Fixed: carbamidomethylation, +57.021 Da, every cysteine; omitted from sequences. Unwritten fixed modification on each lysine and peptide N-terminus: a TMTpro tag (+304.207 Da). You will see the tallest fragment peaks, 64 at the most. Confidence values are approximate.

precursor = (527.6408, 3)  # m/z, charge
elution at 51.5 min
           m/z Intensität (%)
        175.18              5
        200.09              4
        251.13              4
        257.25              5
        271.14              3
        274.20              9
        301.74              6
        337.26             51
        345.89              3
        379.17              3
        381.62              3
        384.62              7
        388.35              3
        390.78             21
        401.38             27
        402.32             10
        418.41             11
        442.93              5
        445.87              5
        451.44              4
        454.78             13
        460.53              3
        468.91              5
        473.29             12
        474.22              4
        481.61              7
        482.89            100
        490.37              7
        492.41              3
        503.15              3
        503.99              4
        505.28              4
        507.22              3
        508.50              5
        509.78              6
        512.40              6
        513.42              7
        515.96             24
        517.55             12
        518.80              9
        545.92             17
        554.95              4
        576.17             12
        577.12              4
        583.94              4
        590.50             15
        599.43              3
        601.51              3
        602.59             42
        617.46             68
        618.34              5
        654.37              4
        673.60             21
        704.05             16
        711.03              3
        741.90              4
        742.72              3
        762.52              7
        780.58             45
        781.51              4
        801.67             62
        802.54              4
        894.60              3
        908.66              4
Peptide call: LIAAQYSGAQVR
Certainty: 99%
Modified residues: only the fixed ones; Elemental formula: C64[13C]7H118N18[15N]2O20; Calculated mass: 1579.9007 Da; Precursor mass error: -0.1 ppm; Backbone bonds with an ion: 9 of 11; Protein match: Elongation factor 1-gamma (EEF1G, P26641); Location: 19-30; Organism: Homo sapiens
Ions assigned: 175.18 [y1]; 274.20 [y2]; 337.26 [b4 2+]; 390.78 [y7 2+]; 401.38 [b5 2+]; 402.32 [y3]; 418.41 [b1]; 454.78 [y8 2+]; 473.29 [y4]; 474.22 [y4 M+1]; 482.89 [b6 2+]; 490.37 [y9 2+]; 512.40 [y5-H2O]; 517.55 [b7-H2O 2+ or y10-NH3 2+]; 545.92 [b8-H2O 2+]; 554.95 [b8 2+]; 590.50 [b9 2+]; 602.59 [b3]; 617.46 [y6]; 618.34 [y6 M+1]; 673.60 [b4]; 704.05 [b11 2+]; 762.52 [y7-H2O]; 780.58 [y7]; 781.51 [y7 M+1]; 801.67 [b5]; 802.54 [b5 M+1]; 908.66 [y8]

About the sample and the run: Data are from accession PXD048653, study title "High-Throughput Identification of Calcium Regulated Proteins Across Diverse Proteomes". The sample was prepared from Homo sapiens. Sample details: strain: HEK293T; material: cell lysate, soluble fraction after heating; treatment: thermal gradient 42-62 °C (PISA). Digestion protease: trypsin. How were the spectra acquired? On Orbitrap Eclipse, using CID. Fragment m/z values are accurate only to about 0.5.